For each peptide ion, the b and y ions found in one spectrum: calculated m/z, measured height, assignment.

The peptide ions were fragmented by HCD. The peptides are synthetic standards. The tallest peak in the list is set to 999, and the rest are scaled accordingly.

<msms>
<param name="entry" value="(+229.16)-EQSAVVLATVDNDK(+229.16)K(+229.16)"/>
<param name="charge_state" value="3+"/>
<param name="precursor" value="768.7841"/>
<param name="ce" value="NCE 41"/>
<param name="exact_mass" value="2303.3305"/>
<x>744.4089 645.3405 843.4774 367.2704 359.2128 574.3034 481.8054 487.2714 376.2757 733.5336 956.5614 962.6035 1077.6305 1027.5985 1277.7466 1348.7837 539.3188 639.3769 674.8954 1176.6989 424.7839 588.8531 731.4375 848.5605 1461.8677 780.9717 1128.6462 1342.7416 1560.9362 830.5059 1571.8114 965.0383</x>
<intensity>999 939 609 539 480 400 350 310 290 270 190 120 110 90 70 70 60 60 60 60 50 50 50 40 40 30 30 30 30 20 20 10</intensity>
<annotation>"b5" "b4" "b6" "y2²⁺" "b1" "b3" "y4²⁺" "b2" "y1" "y2" "b7" "y4" "y5" "b8" "y7" "y8" "y5²⁺" "y7²⁺" "y8²⁺" "y6" "y3²⁺" "y6²⁺" "y9²⁺" "y3" "y9" "y10²⁺" "b9" "b11" "y10" "y11²⁺" "b13" "b14²⁺"</annotation>
</msms>

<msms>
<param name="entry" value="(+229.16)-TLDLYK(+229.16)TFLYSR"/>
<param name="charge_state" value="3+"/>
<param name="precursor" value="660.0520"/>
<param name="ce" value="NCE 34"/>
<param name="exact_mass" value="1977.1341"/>
<x>710.4135 559.3289 175.1190 720.9288 777.4708 596.8707 647.3946 902.5185 331.2179 824.4690 672.4130 859.0024 767.9270 425.2143 572.3398 653.8715 262.1510 685.3668 786.4145 444.3019 538.2984 835.4763</x>
<intensity>999 769 450 320 300 290 270 190 180 130 110 110 100 80 80 80 70 70 70 60 60 30</intensity>
<annotation>"y9²⁺" "b3" "y1" "b8²⁺" "b9²⁺" "b6²⁺" "b7²⁺" "b11²⁺" "b1" "y11²⁺" "b4" "b10²⁺" "y10²⁺" "y3" "y7²⁺" "y8²⁺" "y2" "y5" "y6" "b2" "y4" "b5"</annotation>
</msms>

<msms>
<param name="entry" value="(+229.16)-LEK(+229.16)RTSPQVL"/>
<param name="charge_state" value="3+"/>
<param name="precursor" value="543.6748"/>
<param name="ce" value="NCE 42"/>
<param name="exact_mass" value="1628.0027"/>
<x>579.3638 699.9271 132.1019 472.2969 231.1703 415.2810 635.8978 343.2543 456.2816 543.8554 643.8851 493.3316 587.3714 749.4613 359.2289 800.4625</x>
<intensity>999 545 409 333 288 288 288 273 136 91 91 76 76 30 15 15</intensity>
<annotation>"y8²⁺" "b8²⁺" "y1" "b2" "y2" "b3²⁺" "b7²⁺" "b1" "y4" "b5²⁺" "y9²⁺" "b4²⁺" "b6²⁺" "b9²⁺" "y3" "y7"</annotation>
</msms>

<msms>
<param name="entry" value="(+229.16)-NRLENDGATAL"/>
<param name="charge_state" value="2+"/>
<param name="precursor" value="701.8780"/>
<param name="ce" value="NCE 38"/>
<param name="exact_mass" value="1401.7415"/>
<x>486.2590 600.8121 550.2883 514.7698 203.1390 636.3307 132.1019 428.7455 971.5108 1099.5693 1028.5322 344.2131 500.3142 304.1867 742.4409 856.4838 1200.6171</x>
<intensity>999 370 360 260 170 140 130 60 60 60 40 30 30 20 20 20 20</intensity>
<annotation>"b6²⁺" "b9²⁺" "b8²⁺" "b7²⁺" "y2" "b10²⁺" "y1" "b5²⁺" "b6" "b8" "b7" "b1" "b2" "y3" "b4" "b5" "b9"</annotation>
</msms>

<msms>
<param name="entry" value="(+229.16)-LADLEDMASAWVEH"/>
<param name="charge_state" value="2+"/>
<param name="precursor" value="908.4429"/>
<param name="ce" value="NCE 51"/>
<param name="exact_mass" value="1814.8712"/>
<x>529.3184 156.0768 886.4719 343.2543 642.4024 414.2914 771.4450 1017.5124 285.1194 1088.5496 384.1878</x>
<intensity>999 869 639 370 230 200 140 60 50 30 20</intensity>
<annotation>"b3" "y1" "b6" "b1" "b4" "b2" "b5" "b7" "y2" "b8" "y3"</annotation>
</msms>

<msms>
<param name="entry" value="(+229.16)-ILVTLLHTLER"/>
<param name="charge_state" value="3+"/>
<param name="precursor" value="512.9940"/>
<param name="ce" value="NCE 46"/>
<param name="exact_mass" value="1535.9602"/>
<x>456.3383 343.2543 555.4067 656.4544 175.1190 518.2933 655.3522 417.2456 768.4363 304.1616 328.1797 881.5203 982.5680</x>
<intensity>999 699 699 509 500 440 250 150 80 70 60 20 20</intensity>
<annotation>"b2" "b1" "b3" "b4" "y1" "y4" "y5" "y3" "y6" "y2" "y5²⁺" "y7" "y8"</annotation>
</msms>

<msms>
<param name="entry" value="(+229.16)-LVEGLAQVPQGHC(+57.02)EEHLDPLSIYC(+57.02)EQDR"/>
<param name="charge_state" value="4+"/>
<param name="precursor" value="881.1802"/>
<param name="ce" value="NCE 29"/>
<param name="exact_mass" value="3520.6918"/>
<x>1280.5940 940.5665 741.4708 1242.0393 812.5079 1070.4572 628.3867 1039.6349 748.0423 870.3411 175.1190 1395.6208 707.2777 938.9749 983.4251 1121.5598 640.8006 343.2543 571.3653 672.0053 1129.4836 1183.5413 418.2045 442.3227 780.3932 984.4518 1007.5043 547.2471 709.7000 818.0880 1291.5736 1508.7050 1645.7639</x>
<intensity>999 932 799 699 633 466 433 433 333 333 233 233 166 166 166 166 133 100 100 100 100 100 67 67 67 67 67 33 33 33 33 33 33</intensity>
<annotation>"y10" "b7" "b5" "y20²⁺" "b6" "y8" "b4" "b8" "b18³⁺" "y6" "y1" "y11" "y5" "b15²⁺" "y7" "b18²⁺" "y10²⁺" "b1" "b3" "b16³⁺" "y18²⁺" "y9" "y3" "b2" "b19³⁺" "y25³⁺" "b16²⁺" "y4" "b17³⁺" "b20³⁺" "y21²⁺" "y12" "y13"</annotation>
</msms>

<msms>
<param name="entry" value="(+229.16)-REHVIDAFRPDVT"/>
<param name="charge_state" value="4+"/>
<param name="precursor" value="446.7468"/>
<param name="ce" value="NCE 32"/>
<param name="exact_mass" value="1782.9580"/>
<x>522.6177 120.0655 490.2798 451.9245 555.6405 376.2242 517.2693 525.7983 326.6901 432.7663</x>
<intensity>999 90 90 30 30 20 20 20 10 10</intensity>
<annotation>"b11³⁺" "y1" "b6²⁺" "b9³⁺" "b12³⁺" "b4²⁺" "y9²⁺" "b7²⁺" "b3²⁺" "b5²⁺"</annotation>
</msms>

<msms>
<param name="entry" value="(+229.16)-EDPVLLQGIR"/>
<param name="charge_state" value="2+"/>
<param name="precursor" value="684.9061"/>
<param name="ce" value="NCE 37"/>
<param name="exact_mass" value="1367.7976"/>
<x>895.5724 474.2397 783.4450 175.1190 670.3609 359.2128 1010.5993 571.2925 345.2245 586.3671 699.4512 1081.6091 1024.5876 473.2831 288.2030 798.5196 1194.6931</x>
<intensity>999 919 250 240 230 180 80 60 50 50 50 50 40 30 20 20 20</intensity>
<annotation>"y8" "b2" "b5" "y1" "b4" "b1" "y9" "b3" "y3" "y5" "y6" "b8" "b7" "y4" "y2" "y7" "b9"</annotation>
</msms>

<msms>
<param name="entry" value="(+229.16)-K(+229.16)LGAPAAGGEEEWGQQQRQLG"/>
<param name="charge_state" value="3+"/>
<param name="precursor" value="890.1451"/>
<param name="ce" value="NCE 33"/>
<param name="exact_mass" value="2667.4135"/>
<x>414.7890 498.8340 784.9379 534.3525 655.8953 720.4166 914.4802 828.5707 379.2704 562.8632 591.3740 1100.5596 463.3154 473.2831 729.4002 601.3416 587.4281 757.5336 1229.6022 877.9775 294.2177 350.7597 857.4588 700.5121 906.4882 970.5175 996.6606 1358.6448 1067.6978 550.7834 920.9323 1034.5469 1124.7192 1601.7302 189.1234 317.1819 1310.7832 1098.5762 1176.6267 1181.7407 1544.7089 1568.8684 1672.7673 1240.6560 1439.8258 1487.6874</x>
<intensity>999 939 689 649 569 529 519 370 350 350 270 240 210 210 190 170 150 140 130 120 110 110 100 70 70 70 70 70 60 50 50 40 40 40 30 30 30 20 20 20 20 20 20 10 10 10</intensity>
<annotation>"b4²⁺" "b6²⁺" "b12²⁺" "b7²⁺" "b10²⁺" "b11²⁺" "y8" "b4" "b3²⁺" "b8²⁺" "b9²⁺" "y9" "b5²⁺" "y4" "y6" "y5" "b1" "b3" "y10" "b13²⁺" "b1²⁺" "b2²⁺" "y7" "b2" "b14²⁺" "b15²⁺" "b6" "y11" "b7" "y9²⁺" "y17²⁺" "b16²⁺" "b8" "y14" "y2" "y3" "b10" "b17²⁺" "b18²⁺" "b9" "y13" "b12" "y15" "b19²⁺" "b11" "y12"</annotation>
</msms>

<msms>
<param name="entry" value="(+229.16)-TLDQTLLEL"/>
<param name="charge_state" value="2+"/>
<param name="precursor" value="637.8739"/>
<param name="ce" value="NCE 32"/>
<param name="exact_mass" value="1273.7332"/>
<x>901.5192 788.4351 1014.6033 687.3875 559.3289 261.1445 132.1019 1143.6459 374.2286 444.3019 331.2179</x>
<intensity>999 929 340 240 180 90 80 60 50 50 20</intensity>
<annotation>"b6" "b5" "b7" "b4" "b3" "y2" "y1" "b8" "y3" "b2" "b1"</annotation>
</msms>

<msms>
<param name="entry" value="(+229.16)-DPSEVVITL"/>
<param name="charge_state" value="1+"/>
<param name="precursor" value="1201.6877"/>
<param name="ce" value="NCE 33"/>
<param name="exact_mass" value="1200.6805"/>
<x>856.4614 757.3929 658.3245 345.1971 969.5454 1070.5931 529.2819 442.2499 857.4979 233.1496</x>
<intensity>999 899 779 669 460 140 90 40 20 10</intensity>
<annotation>"b6" "b5" "b4" "b1" "b7" "b8" "b3" "b2" "y8" "y2"</annotation>
</msms>

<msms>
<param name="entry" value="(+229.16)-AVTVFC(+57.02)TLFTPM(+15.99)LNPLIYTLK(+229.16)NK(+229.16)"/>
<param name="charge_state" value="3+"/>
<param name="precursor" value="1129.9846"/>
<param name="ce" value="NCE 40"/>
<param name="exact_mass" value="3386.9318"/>
<x>600.3918 501.3234 1008.5386 747.4603 1224.7716 1121.6227 907.4909 400.2757 1268.6910 1547.9926 847.5765 301.2073 1061.7083 1337.8557 376.2757 490.3187 774.4999 1369.7388 960.6606 612.8895</x>
<intensity>999 629 619 589 569 450 420 360 360 360 320 310 290 280 270 230 200 200 180 90</intensity>
<annotation>"b4" "b3" "b7" "b5" "y6" "b8" "b6" "b2" "b9" "y9" "y3" "b1" "y5" "y7" "y1" "y2" "y9²⁺" "b10" "y4" "y6²⁺"</annotation>
</msms>

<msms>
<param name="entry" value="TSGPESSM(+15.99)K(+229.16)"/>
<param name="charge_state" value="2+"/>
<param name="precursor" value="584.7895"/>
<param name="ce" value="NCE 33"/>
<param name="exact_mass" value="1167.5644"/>
<x>697.3752 462.2389 490.7496 610.3431 376.2757 523.3112 826.4178 343.1612 534.2657 189.0870 923.4705 980.4920</x>
<intensity>999 919 769 739 410 310 220 100 100 50 50 50</intensity>
<annotation>"y4" "y6²⁺" "y7²⁺" "y3" "y1" "y2" "y5" "b4" "y8²⁺" "b2" "y6" "y7"</annotation>
</msms>